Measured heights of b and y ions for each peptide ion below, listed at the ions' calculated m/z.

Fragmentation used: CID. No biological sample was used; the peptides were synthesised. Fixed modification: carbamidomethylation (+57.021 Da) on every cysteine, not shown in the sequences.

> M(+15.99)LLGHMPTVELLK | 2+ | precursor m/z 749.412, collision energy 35
```
260.197 5 "y2"
261.127 12 "b2"
350.169 1 "b6^2+"
373.281 10 "y3"
374.211 20 "b3"
431.232 3 "b4"
449.220 3 "b8^2+"
465.770 3 "y8^2+"
498.754 4 "b9^2+"
502.324 14 "y4"
534.299 17 "y9^2+"
562.810 38 "y10^2+"
568.291 22 "b5"
601.392 6 "y5"
619.352 62 "y11^2+"
675.894 7 "y12^2+"
676.359 7 "b12^2+"
699.332 47 "b6"
702.440 5 "y6"
796.384 2 "b7"
799.492 100 "y7"
897.432 6 "b8"
930.533 65 "y8"
996.501 13 "b9"
1067.592 36 "y9"
1124.613 77 "y10"
1125.543 60 "b10"
1237.697 19 "y11"
1238.627 31 "b11"
1350.781 3 "y12"
1351.711 26 "b12"
```

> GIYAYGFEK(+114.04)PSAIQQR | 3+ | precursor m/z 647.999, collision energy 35
```
272.664 2 "y4^2+"
303.178 5 "y2"
334.176 22 "b3"
400.225 100 "y7^2+"
405.213 26 "b4"
431.236 18 "y3"
521.294 61 "y8^2+"
544.320 20 "y4"
568.277 39 "b5"
572.277 71 "b9^2+"
585.815 36 "y9^2+"
615.357 15 "y5"
620.803 2 "b10^2+"
625.298 14 "b6"
659.349 20 "y10^2+"
664.320 3 "b11^2+"
687.860 90 "y11^2+"
699.838 5 "b12^2+"
702.389 15 "y6"
756.380 10 "b13^2+"
769.392 87 "y12^2+"
772.366 7 "b7"
799.442 91 "y7"
804.910 53 "y13^2+"
820.409 7 "b14^2+"
884.439 3 "b15^2+"
886.442 91 "y14^2+"
901.409 16 "b8"
1041.580 1 "y8"
1143.547 28 "b9"
```

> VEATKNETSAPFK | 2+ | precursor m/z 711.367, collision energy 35
```
229.118 2 "b2"
294.181 12 "y2"
300.155 2 "b3"
322.174 4 "b6^2+"
386.695 1 "b7^2+"
391.234 100 "y3"
401.203 2 "b4"
462.271 24 "y4"
480.735 2 "b9^2+"
511.269 9 "y9^2+"
516.254 2 "b10^2+"
529.298 10 "b5"
549.303 23 "y5"
561.793 1 "y10^2+"
564.780 3 "b11^2+"
597.312 3 "y11^2+"
638.314 7 "b12^2+"
643.341 8 "b6"
650.351 51 "y6"
661.833 4 "y12^2+"
772.384 16 "b7"
779.393 23 "y7"
873.431 9 "b8"
893.436 46 "y8"
960.463 12 "b9"
1021.531 1 "y9"
1031.500 82 "b10"
1128.553 4 "b11"
1275.622 23 "b12"
```

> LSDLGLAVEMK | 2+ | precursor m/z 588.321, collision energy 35
```
201.123 7 "b2"
278.153 9 "y2"
316.150 24 "b3"
407.196 23 "y3"
429.234 21 "b4"
430.749 3 "y8^2+"
486.256 11 "b5"
488.263 2 "y9^2+"
506.264 25 "y4"
531.779 1 "y10^2+"
577.301 40 "y5"
599.340 13 "b6"
670.377 18 "b7"
690.385 21 "y6"
747.407 100 "y7"
769.445 22 "b8"
860.491 19 "y8"
898.488 11 "b9"
975.518 43 "y9"
1029.529 7 "b10"
1062.550 9 "y10"
```

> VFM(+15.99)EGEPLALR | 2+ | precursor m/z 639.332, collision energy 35
```
247.144 5 "b2"
288.203 10 "y2"
359.240 12 "y3"
394.180 13 "b3"
472.324 2 "y4"
516.263 97 "y9^2+"
523.222 16 "b4"
569.377 100 "y5"
580.244 9 "b5"
589.797 29 "y10^2+"
698.420 17 "y6"
709.286 44 "b6"
755.441 51 "y7"
806.339 1 "b7"
884.484 53 "y8"
919.423 10 "b8"
990.460 13 "b9"
1031.519 26 "y9"
1103.544 11 "b10"
```

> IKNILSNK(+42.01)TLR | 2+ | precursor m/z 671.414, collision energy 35
```
242.186 11 "b2"
288.203 4 "y2"
356.229 14 "b3"
389.251 9 "y3"
437.261 1 "y7^2+"
469.313 16 "b4"
493.803 2 "y8^2+"
527.816 1 "b9^2+"
550.825 2 "y9^2+"
559.356 8 "y4"
582.397 23 "b5"
584.358 4 "b10^2+"
614.872 35 "y10^2+"
760.431 85 "y6"
783.472 2 "b7"
873.515 96 "y7"
953.578 5 "b8"
986.599 31 "y8"
1054.625 5 "b9"
1100.642 100 "y9"
1167.710 6 "b10"
```

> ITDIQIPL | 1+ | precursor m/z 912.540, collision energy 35
```
330.166 1 "b3"
443.250 5 "b4"
470.297 3 "y4"
571.309 20 "b5"
583.381 1 "y5"
684.393 100 "b6"
781.445 1 "b7"
```

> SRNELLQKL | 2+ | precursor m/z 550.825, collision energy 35
```
244.140 2 "b2"
260.197 18 "y2"
357.201 3 "b6^2+"
358.183 1 "b3"
372.237 1 "y6^2+"
388.255 4 "y3"
421.230 1 "b7^2+"
485.277 6 "b8^2+"
487.226 12 "b4"
501.340 6 "y4"
600.310 25 "b5"
614.424 4 "y5"
713.394 60 "b6"
841.453 100 "b7"
857.509 2 "y7"
969.548 4 "b8"
```

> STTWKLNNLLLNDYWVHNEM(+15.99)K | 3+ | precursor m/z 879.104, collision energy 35
```
294.148 11 "y2"
302.658 4 "b5^2+"
337.650 4 "y5^2+"
359.200 4 "b6^2+"
423.191 7 "y3"
473.243 26 "b8^2+"
476.214 7 "b4"
480.224 7 "y7^2+"
529.785 26 "b9^2+"
537.234 33 "y4"
561.755 44 "y8^2+"
586.327 19 "b10^2+"
604.309 7 "b5"
619.269 26 "y9^2+"
642.869 7 "b11^2+"
674.293 67 "y5"
676.290 26 "y10^2+"
699.891 11 "b12^2+"
717.393 26 "b6"
732.832 26 "y11^2+"
757.404 26 "b13^2+"
773.361 81 "y6"
789.375 30 "y12^2+"
831.436 19 "b7"
838.936 22 "b14^2+"
845.917 33 "y13^2+"
902.938 15 "y14^2+"
931.975 26 "b15^2+"
945.479 22 "b8"
959.440 81 "y7"
981.510 15 "b16^2+"
1016.501 96 "y16^2+"
1050.039 37 "b17^2+"
1058.563 48 "b9"
1080.549 78 "y17^2+"
1107.061 15 "b18^2+"
1122.504 33 "y8"
1171.647 100 "b10"
1173.589 33 "y18^2+"
1224.112 15 "y19^2+"
1237.531 30 "y9"
1245.099 26 "b20^2+"
1274.636 4 "y20^2+"
1284.731 19 "b11"
1351.574 48 "y10"
1398.774 11 "b12"
1464.658 33 "y11"
1513.801 33 "b13"
1577.742 7 "y12"
1676.864 7 "b14"
```